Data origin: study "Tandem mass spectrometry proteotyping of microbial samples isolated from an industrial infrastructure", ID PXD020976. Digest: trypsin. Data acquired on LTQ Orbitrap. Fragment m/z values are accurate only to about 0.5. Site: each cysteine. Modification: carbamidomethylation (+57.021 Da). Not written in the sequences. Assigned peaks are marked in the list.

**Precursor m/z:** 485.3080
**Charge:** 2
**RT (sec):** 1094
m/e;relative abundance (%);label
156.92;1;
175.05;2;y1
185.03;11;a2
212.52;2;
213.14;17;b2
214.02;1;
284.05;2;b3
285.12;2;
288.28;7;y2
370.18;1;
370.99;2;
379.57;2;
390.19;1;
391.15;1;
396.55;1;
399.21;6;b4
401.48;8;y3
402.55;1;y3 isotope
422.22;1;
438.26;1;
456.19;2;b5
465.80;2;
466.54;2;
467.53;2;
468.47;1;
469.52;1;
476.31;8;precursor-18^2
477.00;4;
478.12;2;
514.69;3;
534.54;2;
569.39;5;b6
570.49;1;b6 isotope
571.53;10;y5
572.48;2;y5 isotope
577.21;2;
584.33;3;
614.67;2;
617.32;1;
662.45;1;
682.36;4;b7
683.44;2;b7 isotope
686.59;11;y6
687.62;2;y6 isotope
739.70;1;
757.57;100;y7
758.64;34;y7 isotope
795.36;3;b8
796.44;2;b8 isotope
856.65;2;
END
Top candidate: LVADGLIIR (0.99)
Calculated mass: 968.6019 Da | Error: -0.4 ppm | Explained intensity: 84% | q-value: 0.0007 | Measured neutral mass: 968.601 Da | Residues whose order the peaks leave open: L1-V2